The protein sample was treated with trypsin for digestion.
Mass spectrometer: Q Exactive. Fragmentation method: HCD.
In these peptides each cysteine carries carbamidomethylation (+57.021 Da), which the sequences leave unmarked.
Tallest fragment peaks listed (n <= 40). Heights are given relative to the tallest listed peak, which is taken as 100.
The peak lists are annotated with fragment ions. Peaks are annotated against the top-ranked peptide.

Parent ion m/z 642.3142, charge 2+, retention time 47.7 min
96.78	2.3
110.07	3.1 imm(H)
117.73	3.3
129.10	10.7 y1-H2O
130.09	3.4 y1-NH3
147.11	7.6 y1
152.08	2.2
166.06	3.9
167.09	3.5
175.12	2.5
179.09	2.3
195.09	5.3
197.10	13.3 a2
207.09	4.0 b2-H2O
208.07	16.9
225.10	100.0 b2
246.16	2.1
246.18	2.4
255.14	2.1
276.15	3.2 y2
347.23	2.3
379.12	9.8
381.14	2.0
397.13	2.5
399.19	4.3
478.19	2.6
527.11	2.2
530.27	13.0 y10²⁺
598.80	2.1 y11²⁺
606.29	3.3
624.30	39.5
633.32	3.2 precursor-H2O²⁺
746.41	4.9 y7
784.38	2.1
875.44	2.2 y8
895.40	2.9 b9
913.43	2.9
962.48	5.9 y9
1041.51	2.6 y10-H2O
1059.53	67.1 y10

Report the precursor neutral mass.
1282.614 Da, calculated as (m/z − 1.00728) × 2.

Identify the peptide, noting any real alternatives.
SHPSEGTQALEK
Match probability: 99%